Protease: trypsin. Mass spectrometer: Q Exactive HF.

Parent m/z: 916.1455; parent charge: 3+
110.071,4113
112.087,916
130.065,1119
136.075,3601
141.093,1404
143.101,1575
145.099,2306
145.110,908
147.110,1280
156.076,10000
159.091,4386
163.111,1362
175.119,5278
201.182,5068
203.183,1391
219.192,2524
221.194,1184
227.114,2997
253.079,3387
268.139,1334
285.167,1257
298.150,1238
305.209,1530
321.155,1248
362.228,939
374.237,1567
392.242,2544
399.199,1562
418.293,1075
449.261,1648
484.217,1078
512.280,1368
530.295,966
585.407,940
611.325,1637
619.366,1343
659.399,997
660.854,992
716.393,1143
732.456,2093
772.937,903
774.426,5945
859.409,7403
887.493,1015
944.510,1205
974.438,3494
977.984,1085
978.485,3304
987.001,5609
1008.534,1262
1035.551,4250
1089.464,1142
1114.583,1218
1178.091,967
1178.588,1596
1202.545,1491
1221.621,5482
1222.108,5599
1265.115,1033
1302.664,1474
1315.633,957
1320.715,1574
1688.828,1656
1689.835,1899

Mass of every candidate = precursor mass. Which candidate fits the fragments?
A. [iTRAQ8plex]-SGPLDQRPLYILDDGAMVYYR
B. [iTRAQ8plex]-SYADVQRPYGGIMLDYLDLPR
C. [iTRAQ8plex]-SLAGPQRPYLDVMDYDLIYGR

Option A.

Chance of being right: 0.99
Explained peaks: 175.119 is y1, 859.409 is y7, 974.438 is y8, 1089.464 is y9, 1202.545 is y10, 1315.633 is y11, 1688.828 is y14, 987.001 is y16++, 1178.091 is y20++, 392.242 is b1, 449.261 is b2, 659.399 is b4, 774.426 is b5, 716.393 is b10++, 772.937 is b11++, 944.510 is b14++, 1008.534 is b16++, 321.155 is y2-NH3, 484.217 is y3-NH3, 977.984 is y16-H2O++, 978.485 is y16-NH3++, 1114.583 is b18-H2O++, 112.087 is Imm-R-NH3, 136.075 is Imm-Y, 305.209 is intact tag, 1178.588 is y20++ isotope, 1689.835 is y14 isotope